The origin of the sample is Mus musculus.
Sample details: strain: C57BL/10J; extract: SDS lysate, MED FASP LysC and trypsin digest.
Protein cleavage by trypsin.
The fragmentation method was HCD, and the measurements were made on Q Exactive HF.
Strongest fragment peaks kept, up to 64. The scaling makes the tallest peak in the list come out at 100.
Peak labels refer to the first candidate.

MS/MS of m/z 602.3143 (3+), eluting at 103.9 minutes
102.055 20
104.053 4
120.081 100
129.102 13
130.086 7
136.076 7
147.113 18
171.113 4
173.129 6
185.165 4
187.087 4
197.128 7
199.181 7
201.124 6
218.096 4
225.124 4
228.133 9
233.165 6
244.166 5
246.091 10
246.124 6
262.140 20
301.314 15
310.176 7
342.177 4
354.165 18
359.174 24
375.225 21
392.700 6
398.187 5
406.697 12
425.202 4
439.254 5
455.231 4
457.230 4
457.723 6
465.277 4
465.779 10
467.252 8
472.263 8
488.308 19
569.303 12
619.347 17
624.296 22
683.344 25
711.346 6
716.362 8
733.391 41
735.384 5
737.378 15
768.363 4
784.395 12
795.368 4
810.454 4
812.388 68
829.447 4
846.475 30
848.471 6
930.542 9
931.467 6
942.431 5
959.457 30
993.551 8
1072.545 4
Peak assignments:
102.055	imm E
104.053	imm M
120.081	imm F
129.102	y1-H2O
130.086	y1-NH3
147.113	y1
171.113	a2
218.096	internal-NM-CO
228.133	internal-LN
246.091	internal-NM
262.140	y2
310.176	y5^2+
342.177	b6^2+
359.174	internal-LNM
375.225	y3
398.187	b7-NH3^2+
406.697	b7^2+
488.308	y4
569.303	b5
619.347	y5
683.344	b6
711.346	internal-PRVDNE
716.362	y6-NH3
733.391	y6
784.395	a7
795.368	b7-NH3
812.388	b7
829.447	y7-NH3
846.475	y7
931.467	a8
942.431	b8-NH3
959.457	b8
993.551	y8
1072.545	b9
Possible identities:
#1 TPRVDNEFLNMLLDK (firm, 99%)
Monoisotopic mass: 1803.9189 Da
Precursor error: +1.2 ppm
Matched intensity: 73%
Cleavages seen: 10 of 14
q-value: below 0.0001
Observed mass: 1803.921 Da
Residues whose order the peaks leave open: T1-D5